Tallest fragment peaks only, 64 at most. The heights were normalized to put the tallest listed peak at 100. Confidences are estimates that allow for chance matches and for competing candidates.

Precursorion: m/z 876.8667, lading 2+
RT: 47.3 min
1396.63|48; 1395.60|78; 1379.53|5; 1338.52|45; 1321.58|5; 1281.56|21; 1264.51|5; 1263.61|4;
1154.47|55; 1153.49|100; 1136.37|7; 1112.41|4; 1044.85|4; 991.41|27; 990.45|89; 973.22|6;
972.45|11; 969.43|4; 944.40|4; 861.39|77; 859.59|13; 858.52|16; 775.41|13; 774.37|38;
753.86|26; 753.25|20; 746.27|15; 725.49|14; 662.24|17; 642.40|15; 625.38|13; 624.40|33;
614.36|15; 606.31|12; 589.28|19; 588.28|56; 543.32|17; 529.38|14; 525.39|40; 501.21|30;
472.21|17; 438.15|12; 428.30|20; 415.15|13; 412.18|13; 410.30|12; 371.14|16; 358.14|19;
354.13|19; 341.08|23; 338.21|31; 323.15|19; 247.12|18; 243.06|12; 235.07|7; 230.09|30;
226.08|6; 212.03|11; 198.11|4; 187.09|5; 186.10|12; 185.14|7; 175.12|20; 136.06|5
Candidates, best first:
1) DNQGGQYESWSYYR (confidence 0.99)
Molecular formula: C77H101N21O27; Theoretical neutral mass: 1751.7176 Da; Mass error: +0.7 ppm; Intensity explained: 45%; Backbone bonds with an ion: 10 of 13; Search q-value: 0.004; Taxon: Mus musculus; Cleavage: one end was not made by the enzyme; Order not fixed by the main ion series: D1-N2, S11-Y13
Explained peaks:
y8	1153.49
y7	990.45
y11	1395.60
y6	861.39
y4	588.28
y10	1338.52
y5	774.37
b2	230.09
y9	1281.56
y1	175.12
b3	358.14
b7-17	746.27
b4	415.15
y7-18	972.45
y9-17	1264.51
y10-17	1321.58

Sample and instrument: Sample species: Mus musculus. The sample: strain: C57BL/6; material: jejunum enterocytes. Digestion: trypsin. Acquired with HCD fragmentation.